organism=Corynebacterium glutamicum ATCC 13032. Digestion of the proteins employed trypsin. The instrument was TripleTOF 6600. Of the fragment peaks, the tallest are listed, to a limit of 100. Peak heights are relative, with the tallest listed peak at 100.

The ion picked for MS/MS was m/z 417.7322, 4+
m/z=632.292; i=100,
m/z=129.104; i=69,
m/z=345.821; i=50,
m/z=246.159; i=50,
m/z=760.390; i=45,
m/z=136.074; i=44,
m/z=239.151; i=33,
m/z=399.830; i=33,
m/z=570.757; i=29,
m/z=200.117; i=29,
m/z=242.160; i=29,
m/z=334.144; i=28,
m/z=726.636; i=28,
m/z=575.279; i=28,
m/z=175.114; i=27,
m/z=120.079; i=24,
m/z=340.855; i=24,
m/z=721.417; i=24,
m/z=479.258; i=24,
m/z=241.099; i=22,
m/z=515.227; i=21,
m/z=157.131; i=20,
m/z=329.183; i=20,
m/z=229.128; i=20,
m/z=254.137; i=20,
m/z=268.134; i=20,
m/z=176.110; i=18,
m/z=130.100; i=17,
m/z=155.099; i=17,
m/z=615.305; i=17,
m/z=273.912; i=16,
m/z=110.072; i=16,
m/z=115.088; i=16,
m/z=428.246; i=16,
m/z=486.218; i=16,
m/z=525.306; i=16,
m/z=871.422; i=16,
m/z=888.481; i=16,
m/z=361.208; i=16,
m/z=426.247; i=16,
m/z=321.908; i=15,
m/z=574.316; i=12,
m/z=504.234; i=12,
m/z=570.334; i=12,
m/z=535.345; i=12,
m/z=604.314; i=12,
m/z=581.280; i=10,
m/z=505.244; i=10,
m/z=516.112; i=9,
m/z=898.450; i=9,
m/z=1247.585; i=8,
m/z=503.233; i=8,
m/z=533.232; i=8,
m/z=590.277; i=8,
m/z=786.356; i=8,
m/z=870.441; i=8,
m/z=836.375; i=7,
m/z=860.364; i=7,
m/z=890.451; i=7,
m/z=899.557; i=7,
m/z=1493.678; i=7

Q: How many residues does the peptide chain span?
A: 16 residues.

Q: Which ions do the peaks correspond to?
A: y2 +AR (246.159) | y4 +EE (504.234) | y5 +A (575.279) | y6 +G (632.292) | y7 +K (760.390) | y7^3+ (254.137) | b3 +AKE (329.183) | b4 +V (428.246) | b5 +P (525.306) | y2-17 (229.128) | y8-18 (870.441) | y8-17 (871.422) | b12-17^2+ (574.316)

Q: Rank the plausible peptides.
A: AKEVPAAIQKGAEEAR
Conf.: 0.99

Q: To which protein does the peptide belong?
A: Small ribosomal subunit protein uS5 (rpsE, Q8NSX5), residues 86 to 101.

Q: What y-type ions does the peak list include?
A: y2, y4, y5, y6 and y7.

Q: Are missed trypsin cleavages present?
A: 2 altogether: after K2 and K10.

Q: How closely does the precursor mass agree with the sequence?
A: Computed m/z 417.7323, giving -0.3 ppm error.